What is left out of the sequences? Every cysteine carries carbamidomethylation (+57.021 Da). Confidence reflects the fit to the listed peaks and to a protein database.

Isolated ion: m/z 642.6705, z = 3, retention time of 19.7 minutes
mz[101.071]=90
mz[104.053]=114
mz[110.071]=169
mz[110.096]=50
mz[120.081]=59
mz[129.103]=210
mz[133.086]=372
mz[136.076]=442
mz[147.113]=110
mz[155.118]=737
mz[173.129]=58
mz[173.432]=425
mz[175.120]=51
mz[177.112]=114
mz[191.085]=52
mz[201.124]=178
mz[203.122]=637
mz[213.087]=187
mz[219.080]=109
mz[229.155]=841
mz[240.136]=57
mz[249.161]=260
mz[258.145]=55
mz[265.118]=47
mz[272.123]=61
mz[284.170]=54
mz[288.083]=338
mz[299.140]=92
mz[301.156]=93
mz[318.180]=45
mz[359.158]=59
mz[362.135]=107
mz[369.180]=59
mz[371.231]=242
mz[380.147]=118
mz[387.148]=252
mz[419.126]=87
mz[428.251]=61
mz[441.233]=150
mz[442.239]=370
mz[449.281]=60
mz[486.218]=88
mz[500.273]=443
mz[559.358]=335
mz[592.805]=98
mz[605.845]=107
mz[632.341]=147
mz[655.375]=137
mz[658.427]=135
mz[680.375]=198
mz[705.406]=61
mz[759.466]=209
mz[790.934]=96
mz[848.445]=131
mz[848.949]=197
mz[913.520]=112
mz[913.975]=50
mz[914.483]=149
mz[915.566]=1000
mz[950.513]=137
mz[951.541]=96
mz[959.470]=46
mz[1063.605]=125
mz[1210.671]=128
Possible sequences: {"VMDGDVVFINRPPTTHK": "confident"}
Monoisotopic mass: 1924.9829 Da
Precursor error: +3.5 ppm
Matched intensity: 22%
Precursor neutral mass: 1924.990 Da
Order not shown by the fragments: G4-V6, N10-R11, P12-T15
Ions assigned: 104.053 = imm M, 110.071 = imm H, 120.081 = imm F, 129.103 = y1-H2O, 147.113 = y1, 203.122 = a2, 284.170 = y2, 605.845 = y10++, 655.375 = y11++, 680.375 = y6, 790.934 = y14++, 848.445 = y15++, 848.949 = y15++ M+1, 913.975 = y16++, 950.513 = y8, 1063.605 = y9, 1210.671 = y10

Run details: The sample was sourced from Arabidopsis thaliana. Sample conditions: strain: T87 cell line; material: cultured cells; genotype: stably expressing 3xFLAG-10xHis-NRPE1 and GFP; extract: anti-FLAG affinity purified Pol V complex; medium: JPL3 medium. For digestion, trypsin was used. The measurements used Q Exactive as the mass spectrometer and HCD for fragmentation.